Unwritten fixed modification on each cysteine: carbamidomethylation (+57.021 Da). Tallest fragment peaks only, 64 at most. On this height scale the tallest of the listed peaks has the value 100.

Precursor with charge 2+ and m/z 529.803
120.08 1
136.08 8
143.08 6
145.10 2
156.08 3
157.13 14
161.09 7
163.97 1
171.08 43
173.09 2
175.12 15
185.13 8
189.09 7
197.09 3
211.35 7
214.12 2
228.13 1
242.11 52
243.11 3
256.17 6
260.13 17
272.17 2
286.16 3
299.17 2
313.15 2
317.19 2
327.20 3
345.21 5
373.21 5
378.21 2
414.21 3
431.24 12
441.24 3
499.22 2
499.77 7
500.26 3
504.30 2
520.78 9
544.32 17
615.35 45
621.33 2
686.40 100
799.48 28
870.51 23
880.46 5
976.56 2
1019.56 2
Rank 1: STAIAALNAAR
Probability correct: 0.99
Elemental formula: C44H79N15O15
Calculated mass: 1057.5880 Da
Intensity explained: 86%
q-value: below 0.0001
From protein: Outer membrane efflux family protein (BruAb1_0954, Q57DG8)
Position in protein: 191-201
Organism: Brucella abortus
Fragment assignments:
m/z 175.12: y1
m/z 317.19: y3
m/z 431.24: y4
m/z 544.32: y5
m/z 615.35: y6
m/z 686.40: y7
m/z 799.48: y8
m/z 870.51: y9
m/z 189.09: b2
m/z 260.13: b3
m/z 373.21: b4
m/z 414.21: y4-NH3
m/z 171.08: b2-H2O
m/z 242.11: b3-H2O
m/z 161.09: a2
m/z 345.21: a4
m/z 143.08: int AA
m/z 145.10: int TA-CO
m/z 157.13: int AI-CO
m/z 173.09: int TA
m/z 185.13: int AI
m/z 228.13: int LN
m/z 256.17: int AIA
m/z 299.17: int ALN
m/z 327.20: int AIAA

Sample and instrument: The sample analysed here came from Brucella abortus. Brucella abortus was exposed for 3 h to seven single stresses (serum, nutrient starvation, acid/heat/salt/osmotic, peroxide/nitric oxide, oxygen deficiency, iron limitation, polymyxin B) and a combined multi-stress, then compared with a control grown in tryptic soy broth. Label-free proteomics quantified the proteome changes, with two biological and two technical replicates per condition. Sample details: strain: 104-M; material: cells. Cleavage enzyme: trypsin. These spectra were measured on Q Exactive.